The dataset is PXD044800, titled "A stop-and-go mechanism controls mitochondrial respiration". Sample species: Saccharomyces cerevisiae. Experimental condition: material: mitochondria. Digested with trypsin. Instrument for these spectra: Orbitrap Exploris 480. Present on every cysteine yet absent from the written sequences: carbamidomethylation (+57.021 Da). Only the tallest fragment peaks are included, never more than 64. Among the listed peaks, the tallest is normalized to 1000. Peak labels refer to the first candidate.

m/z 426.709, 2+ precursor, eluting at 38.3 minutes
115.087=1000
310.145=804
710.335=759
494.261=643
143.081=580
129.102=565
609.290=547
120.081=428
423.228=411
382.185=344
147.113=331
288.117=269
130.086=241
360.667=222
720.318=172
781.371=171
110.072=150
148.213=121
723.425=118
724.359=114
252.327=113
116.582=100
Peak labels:
y1 +K 147.113
y2 +M[Dioxidation] 310.145
y3 +L 423.228
y4 +A 494.261
y5 +D 609.290
y6 +T 710.335
y7 +A 781.371
b2 +AA 143.081
y1-18 129.102
y1-17 130.086
y7-18^2 382.185
a2 115.087
int. ATD 288.117
Putative peptide: AATDALM[Dioxidation]K
Confidence: fairly confident
Modified residues: dioxidation on M7
Calculated mass: 851.4059 Da
Matched intensity: 81%
Bond coverage: 7 of 7
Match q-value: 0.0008
Taxon: Saccharomyces cerevisiae
Measured neutral mass: 851.403 Da
Order not fixed by the main ion series: none